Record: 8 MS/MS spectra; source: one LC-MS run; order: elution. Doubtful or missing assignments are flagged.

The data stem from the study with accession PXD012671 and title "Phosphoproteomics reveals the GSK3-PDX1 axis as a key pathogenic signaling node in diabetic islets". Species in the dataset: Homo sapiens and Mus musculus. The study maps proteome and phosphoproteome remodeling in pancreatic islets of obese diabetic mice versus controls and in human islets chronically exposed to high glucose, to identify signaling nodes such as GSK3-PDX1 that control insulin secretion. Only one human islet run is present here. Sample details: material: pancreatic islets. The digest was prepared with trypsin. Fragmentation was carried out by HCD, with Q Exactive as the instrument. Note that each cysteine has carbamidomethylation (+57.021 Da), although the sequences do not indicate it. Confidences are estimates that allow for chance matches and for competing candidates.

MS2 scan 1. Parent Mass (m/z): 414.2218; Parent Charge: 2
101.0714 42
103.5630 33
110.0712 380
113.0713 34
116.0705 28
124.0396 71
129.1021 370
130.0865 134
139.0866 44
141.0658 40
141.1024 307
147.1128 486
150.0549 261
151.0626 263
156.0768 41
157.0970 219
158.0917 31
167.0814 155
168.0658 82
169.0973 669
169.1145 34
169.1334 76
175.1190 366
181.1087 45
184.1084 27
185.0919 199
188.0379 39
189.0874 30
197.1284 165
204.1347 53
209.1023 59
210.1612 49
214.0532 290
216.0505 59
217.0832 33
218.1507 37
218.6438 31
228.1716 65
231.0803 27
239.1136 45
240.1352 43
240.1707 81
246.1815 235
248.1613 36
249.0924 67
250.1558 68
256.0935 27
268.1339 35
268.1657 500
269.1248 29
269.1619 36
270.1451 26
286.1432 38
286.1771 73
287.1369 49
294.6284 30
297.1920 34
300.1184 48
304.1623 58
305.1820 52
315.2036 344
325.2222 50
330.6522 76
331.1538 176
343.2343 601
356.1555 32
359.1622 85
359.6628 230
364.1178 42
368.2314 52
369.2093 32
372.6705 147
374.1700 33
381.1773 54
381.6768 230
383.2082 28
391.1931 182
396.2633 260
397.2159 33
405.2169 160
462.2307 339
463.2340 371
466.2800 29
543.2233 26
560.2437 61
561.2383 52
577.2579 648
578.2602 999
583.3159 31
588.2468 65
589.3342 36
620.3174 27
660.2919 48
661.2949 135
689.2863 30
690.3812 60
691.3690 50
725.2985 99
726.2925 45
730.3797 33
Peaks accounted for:
147.11 → y1 +K
248.16 → y2 +T
305.18 → y3 +G
589.33 → y6 +GQV
690.38 → y7 +T
239.11 → b2 +HT
129.10 → y1-H2O
130.09 → y1-NH3
405.22 → precursor-H2O^2+
101.07 → imm. Q
110.07 → imm. H
Sequences that fit:
- HTGQVGTK | good
Calculated mass: 826.4297 Da
Precursor neutral mass: 826.429 Da
Likely interfering peptide: TM[+15.9949]DASER, charge 2, m/z 413.17; its peaks: y1 175.12, b2 249.09, y2 304.16, b3 364.12, y3 391.19, y4 462.23, y5 577.26

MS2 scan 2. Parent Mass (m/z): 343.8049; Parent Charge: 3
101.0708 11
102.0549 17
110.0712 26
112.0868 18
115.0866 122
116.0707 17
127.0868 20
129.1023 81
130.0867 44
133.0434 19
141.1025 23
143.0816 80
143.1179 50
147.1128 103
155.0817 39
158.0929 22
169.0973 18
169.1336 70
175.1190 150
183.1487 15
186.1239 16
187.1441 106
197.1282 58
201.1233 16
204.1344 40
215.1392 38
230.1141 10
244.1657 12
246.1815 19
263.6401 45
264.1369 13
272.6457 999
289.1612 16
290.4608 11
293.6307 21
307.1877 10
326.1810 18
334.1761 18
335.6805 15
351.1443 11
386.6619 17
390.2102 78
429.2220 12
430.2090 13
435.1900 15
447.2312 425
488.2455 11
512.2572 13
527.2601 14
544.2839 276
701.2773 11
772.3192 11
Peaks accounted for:
175.12 → y1 +R
289.16 → y2 +N
293.63 → y4^2+ +CH
701.28 → y5 +D
351.14 → y5^2+
772.32 → y6 +A
386.66 → y6^2+
435.19 → y7^2+ +P
290.46 → y7^3+
158.09 → y1-NH3
133.04 → a1
110.07 → imm. H
112.09 → imm. R-NH3
Sequences that fit:
- CPADCHNR | good
Calculated mass: 1028.3916 Da
Organism: Homo sapiens
Precursor neutral mass: 1028.393 Da

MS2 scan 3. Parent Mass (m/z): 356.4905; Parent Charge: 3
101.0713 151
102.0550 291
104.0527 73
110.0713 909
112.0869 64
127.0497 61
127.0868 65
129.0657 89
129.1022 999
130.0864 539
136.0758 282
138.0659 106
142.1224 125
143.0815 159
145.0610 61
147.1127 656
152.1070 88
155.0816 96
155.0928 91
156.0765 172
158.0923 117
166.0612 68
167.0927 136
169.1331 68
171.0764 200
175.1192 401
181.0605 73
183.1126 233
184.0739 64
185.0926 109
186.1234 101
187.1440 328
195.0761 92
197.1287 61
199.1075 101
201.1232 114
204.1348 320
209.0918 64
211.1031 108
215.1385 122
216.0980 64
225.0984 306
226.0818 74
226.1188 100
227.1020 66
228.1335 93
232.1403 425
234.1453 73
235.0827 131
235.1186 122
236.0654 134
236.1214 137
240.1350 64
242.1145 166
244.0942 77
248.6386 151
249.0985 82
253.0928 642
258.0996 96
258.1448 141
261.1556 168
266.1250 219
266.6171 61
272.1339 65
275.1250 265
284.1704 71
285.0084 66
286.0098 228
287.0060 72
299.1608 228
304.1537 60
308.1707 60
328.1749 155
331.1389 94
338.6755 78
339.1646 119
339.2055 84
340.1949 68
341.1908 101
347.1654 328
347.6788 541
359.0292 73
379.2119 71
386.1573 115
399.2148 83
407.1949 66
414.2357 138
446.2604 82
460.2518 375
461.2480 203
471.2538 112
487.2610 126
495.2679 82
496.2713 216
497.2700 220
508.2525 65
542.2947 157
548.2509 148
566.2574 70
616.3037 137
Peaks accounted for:
147.11 → y1 +K
407.19 → y3 +ME
275.13 → b2 +HH
138.07 → b2^2+
266.62 → b4^2+ +EQ
331.14 → b5^2+ +E
129.10 → y1-H2O
130.09 → y1-NH3
258.14 → y2-H2O
386.16 → b3-H2O
258.10 → b4-NH3^2+
101.07 → imm. Q
102.06 → imm. E
104.05 → imm. M
110.07 → imm. H
Sequences that fit:
- HHEQEMEK | fair
Precursor neutral mass: 1066.450 Da

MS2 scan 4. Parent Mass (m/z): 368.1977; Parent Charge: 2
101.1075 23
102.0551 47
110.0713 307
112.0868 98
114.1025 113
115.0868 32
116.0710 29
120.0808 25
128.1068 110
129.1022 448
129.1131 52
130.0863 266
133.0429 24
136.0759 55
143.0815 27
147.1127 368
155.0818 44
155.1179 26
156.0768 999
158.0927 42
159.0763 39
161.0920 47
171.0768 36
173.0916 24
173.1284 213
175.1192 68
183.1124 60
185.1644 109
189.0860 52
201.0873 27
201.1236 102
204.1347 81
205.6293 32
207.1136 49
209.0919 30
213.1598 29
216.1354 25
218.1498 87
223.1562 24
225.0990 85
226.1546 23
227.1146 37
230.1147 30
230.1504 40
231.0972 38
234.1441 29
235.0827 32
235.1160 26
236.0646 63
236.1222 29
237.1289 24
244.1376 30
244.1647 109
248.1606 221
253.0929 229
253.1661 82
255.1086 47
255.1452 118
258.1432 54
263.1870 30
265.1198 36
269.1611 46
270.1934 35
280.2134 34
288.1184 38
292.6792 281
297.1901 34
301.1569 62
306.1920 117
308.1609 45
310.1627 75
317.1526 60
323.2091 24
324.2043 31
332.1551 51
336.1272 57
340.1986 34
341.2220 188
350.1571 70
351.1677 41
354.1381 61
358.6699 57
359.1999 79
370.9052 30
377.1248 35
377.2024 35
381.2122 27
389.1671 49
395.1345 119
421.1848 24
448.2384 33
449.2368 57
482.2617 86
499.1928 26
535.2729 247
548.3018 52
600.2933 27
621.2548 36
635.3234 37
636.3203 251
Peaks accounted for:
147.11 → y1 +K
248.16 → y2 +T
377.20 → y3 +E
448.24 → y4 +A
535.27 → y5 +S
636.32 → y6 +T
201.12 → b2 +VT
129.10 → y1-H2O
130.09 → y1-NH3
230.15 → y2-H2O
183.11 → b2-H2O
173.13 → a2
288.12 → int SAE
389.17 → int TSAE
101.11 → imm. K
102.06 → imm. E
Sequences that fit:
- VTSAETK | firm
Calculated mass: 734.3810 Da
Organism: Homo sapiens
Precursor neutral mass: 734.381 Da

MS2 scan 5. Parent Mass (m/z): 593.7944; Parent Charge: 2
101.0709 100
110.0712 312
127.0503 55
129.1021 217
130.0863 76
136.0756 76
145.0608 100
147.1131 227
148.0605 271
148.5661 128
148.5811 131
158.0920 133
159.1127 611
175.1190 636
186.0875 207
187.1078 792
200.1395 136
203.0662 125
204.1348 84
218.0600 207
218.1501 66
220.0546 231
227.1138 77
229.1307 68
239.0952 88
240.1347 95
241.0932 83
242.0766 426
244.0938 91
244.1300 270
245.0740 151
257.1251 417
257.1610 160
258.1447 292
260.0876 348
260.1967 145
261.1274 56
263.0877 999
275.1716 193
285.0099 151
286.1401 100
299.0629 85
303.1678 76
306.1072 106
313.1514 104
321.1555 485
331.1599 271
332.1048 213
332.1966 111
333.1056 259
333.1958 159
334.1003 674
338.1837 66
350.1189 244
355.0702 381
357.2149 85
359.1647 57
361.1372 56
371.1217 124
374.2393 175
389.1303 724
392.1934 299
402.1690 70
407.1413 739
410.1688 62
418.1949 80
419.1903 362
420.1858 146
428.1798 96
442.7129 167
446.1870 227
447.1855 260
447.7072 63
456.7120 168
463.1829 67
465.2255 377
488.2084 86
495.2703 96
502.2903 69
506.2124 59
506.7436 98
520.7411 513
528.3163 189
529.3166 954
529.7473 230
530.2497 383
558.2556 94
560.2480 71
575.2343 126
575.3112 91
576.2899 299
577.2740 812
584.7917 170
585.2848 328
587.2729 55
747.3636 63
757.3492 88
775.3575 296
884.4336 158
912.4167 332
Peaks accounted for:
147.11 → y1 +K
275.17 → y2 +Q
359.16 → b3 +SRD
488.21 → b4 +E
587.27 → b5 +V
775.36 → b7 +TS
912.42 → b8 +H
456.71 → b8^2+
520.74 → b9^2+ +Q
129.10 → y1-H2O
130.09 → y1-NH3
257.16 → y2-H2O
258.14 → y2-NH3
227.11 → b2-NH3
757.35 → b7-H2O
447.71 → b8-H2O^2+
747.36 → a7
584.79 → precursor-H2O^2+
585.28 → precursor-NH3^2+
101.07 → imm. Q
110.07 → imm. H
Sequences that fit:
- SRDEVTSHQK | good
Calculated mass: 1185.5738 Da
Organism: Homo sapiens
Precursor neutral mass: 1185.574 Da

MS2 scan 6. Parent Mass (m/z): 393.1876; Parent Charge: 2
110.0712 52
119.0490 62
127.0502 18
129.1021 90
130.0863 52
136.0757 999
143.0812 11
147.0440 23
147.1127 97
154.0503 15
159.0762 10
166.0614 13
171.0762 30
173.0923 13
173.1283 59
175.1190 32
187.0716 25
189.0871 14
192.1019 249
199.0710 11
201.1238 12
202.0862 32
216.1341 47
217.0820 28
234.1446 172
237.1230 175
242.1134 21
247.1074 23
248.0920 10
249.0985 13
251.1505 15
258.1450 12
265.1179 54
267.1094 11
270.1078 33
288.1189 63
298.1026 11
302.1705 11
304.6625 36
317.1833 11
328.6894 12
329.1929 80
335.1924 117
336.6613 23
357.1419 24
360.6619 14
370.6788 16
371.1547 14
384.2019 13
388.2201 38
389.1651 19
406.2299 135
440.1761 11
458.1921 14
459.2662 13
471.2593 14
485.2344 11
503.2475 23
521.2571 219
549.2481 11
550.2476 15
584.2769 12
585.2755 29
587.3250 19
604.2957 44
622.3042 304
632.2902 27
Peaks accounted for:
147.11 → y1 +K
234.14 → y2 +S
335.19 → y3 +T
406.23 → y4 +A
521.26 → y5 +D
622.30 → y6 +T
265.12 → b2 +YT
129.10 → y1-H2O
130.09 → y1-NH3
216.13 → y2-H2O
317.18 → y3-H2O
388.22 → y4-H2O
503.25 → y5-H2O
604.30 → y6-H2O
247.11 → b2-H2O
237.12 → a2
159.08 → int DA-CO
171.08 → int TS-H2O
173.09 → int AT
187.07 → int DA
189.09 → int TS
199.07 → int TD-H2O
217.08 → int TD
270.11 → int TDA-H2O
288.12 → int TDA
389.17 → int TDAT
136.08 → imm. Y
Sequences that fit:
- YTDATSK | firm
Calculated mass: 784.3603 Da
Precursor neutral mass: 784.361 Da

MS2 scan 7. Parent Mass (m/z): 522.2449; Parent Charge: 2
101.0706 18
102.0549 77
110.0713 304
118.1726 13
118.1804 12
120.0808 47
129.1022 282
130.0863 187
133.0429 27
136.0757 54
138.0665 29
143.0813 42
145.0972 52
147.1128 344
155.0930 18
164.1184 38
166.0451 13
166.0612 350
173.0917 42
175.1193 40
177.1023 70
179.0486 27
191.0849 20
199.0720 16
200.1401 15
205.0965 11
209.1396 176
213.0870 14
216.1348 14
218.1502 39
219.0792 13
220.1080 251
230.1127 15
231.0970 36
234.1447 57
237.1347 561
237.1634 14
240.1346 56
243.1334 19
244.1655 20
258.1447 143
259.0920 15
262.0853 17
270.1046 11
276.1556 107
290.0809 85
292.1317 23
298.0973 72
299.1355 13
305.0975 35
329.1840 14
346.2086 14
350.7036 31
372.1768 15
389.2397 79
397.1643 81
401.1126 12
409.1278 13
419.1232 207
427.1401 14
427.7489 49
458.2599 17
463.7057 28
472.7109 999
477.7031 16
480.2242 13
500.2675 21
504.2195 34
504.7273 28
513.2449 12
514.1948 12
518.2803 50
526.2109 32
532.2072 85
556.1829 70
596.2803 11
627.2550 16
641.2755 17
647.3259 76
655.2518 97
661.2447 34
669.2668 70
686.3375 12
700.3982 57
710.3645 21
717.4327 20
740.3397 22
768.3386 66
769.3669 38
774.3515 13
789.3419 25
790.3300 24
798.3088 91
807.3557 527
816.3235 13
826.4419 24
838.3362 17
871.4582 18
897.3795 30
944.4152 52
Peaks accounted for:
147.11 → y1 +K
276.16 → y2 +E
389.24 → y3 +L
518.28 → y4 +E
647.33 → y5 +E
807.36 → y6 +C
944.42 → y7 +H
472.71 → y7^2+
237.13 → b2 +VH
397.16 → b3 +C
526.21 → b4 +E
655.25 → b5 +E
768.34 → b6 +L
897.38 → b7 +E
129.10 → y1-H2O
130.09 → y1-NH3
258.14 → y2-H2O
500.27 → y4-H2O
789.34 → y6-H2O
790.33 → y6-NH3
463.71 → y7-H2O^2+
209.14 → a2
627.26 → a5
740.34 → a6
513.24 → precursor-H2O^2+
231.10 → int EE-CO
243.13 → int EL
259.09 → int EE
262.09 → int CE-CO
270.10 → int HC-CO
290.08 → int CE
298.10 → int HC
372.18 → int EEL
401.11 → int CEE-H2O
409.13 → int HCE-H2O
419.12 → int CEE
427.14 → int HCE
532.21 → int CEEL
556.18 → int HCEE
102.05 → imm. E
110.07 → imm. H
133.04 → imm. C(cam)
Sequences that fit:
- VHCEELEK | firm
Calculated mass: 1042.4753 Da
Precursor neutral mass: 1042.475 Da

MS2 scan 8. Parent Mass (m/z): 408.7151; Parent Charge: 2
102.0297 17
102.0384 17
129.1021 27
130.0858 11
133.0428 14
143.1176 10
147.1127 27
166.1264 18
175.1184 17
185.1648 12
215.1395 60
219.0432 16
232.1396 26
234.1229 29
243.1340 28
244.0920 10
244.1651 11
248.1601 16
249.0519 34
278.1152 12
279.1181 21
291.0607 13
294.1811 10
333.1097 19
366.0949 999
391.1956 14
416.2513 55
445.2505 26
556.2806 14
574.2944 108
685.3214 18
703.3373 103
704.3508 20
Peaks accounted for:
175.12 → y1 +R
232.14 → y2 +G
445.25 → y4 +NV
574.29 → y5 +E
703.34 → y6 +E
243.13 → b2 +IE
556.28 → y5-H2O
685.32 → y6-H2O
215.14 → a2
Sequences that fit:
- IEENVGR | firm
Calculated mass: 815.4137 Da
Precursor neutral mass: 815.416 Da